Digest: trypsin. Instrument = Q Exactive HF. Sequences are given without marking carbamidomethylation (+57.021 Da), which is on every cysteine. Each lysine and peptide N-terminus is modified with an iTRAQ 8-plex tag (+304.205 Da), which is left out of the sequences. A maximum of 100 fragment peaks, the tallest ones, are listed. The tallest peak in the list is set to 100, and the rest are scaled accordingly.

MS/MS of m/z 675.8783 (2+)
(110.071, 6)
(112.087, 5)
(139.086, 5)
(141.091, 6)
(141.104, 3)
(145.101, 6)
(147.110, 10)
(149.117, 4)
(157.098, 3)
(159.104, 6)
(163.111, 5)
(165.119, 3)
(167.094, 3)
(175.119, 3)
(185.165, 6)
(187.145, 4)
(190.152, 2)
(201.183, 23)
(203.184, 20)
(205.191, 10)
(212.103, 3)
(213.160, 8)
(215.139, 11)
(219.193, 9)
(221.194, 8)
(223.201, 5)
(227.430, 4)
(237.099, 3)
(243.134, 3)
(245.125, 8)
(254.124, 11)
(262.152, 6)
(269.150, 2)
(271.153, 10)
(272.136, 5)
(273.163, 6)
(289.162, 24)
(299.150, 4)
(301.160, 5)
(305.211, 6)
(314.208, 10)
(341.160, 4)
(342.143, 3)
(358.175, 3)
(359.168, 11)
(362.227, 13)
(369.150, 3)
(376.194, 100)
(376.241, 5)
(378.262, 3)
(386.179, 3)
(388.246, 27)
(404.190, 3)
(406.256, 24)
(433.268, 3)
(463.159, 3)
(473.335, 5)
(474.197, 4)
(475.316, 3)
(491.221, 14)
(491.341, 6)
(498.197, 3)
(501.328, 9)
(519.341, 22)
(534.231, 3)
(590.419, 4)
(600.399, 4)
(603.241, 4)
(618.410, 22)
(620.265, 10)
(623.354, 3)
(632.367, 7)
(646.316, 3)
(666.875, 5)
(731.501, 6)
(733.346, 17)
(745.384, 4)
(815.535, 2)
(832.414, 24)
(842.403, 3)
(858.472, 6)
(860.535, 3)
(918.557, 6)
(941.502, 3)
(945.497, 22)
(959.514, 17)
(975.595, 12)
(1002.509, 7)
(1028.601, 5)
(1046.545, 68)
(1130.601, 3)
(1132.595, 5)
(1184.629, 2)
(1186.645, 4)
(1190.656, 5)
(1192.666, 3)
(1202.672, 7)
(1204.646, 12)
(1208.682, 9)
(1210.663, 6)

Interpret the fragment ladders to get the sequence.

For the precursor at m/z 675.8783 in charge state 2+, the neutral mass is 1349.742 Da.

Start at 19.018 (water plus a proton) and follow the y series from the C-terminus:
y2 262.152: +243.134 = possibly R + S (order not shown)
y3 376.194: +114.042 = N
y4 491.221: +115.027 = D
y5 620.265: +129.044 = E
y6 733.346: +113.081 = L/I
y7 832.414: +99.068 = V
y8 945.497: +113.083 = L/I
Remainder from the last y ion to MH+: 405.25 = T with the terminal +304.21

b series, read from the N-terminus, starting from a proton (1.007):
b1 406.256: +405.249 = T with the terminal +304.21
b2 519.341: +113.085 = L/I
b3 618.410: +99.069 = V
b4 731.501: +113.091 = L/I
b5 860.535: +129.034 = E

That gives TLVLEDN[gap 243.134]; these steps do not settle the rest. Mass does not tell L from I, so L stands for either.

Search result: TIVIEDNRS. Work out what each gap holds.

Gap 243.134 -> RS (243.133)
Peptide mass: 1349.746 Da (calculated).

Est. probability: 99%
Annotated peaks: 262.152 (y2) | 376.194 (y3) | 491.221 (y4) | 620.265 (y5) | 733.346 (y6) | 832.414 (y7) | 945.497 (y8) | 406.256 (b1) | 519.341 (b2) | 618.410 (b3) | 731.501 (b4) | 860.535 (b5) | 623.354 (b8 2+) | 245.125 (y2-NH3) | 359.168 (y3-NH3) | 474.197 (y4-NH3) | 603.241 (y5-NH3) | 358.175 (y6-H2O 2+) | 501.328 (b2-H2O) | 600.399 (b3-H2O) | 378.262 (a1) | 491.341 (a2) | 590.419 (a3) | 666.875 (precursor-H2O 2+) | 386.179 (int DNR) | 112.087 (imm. R-NH3) | 305.211 (whole tag)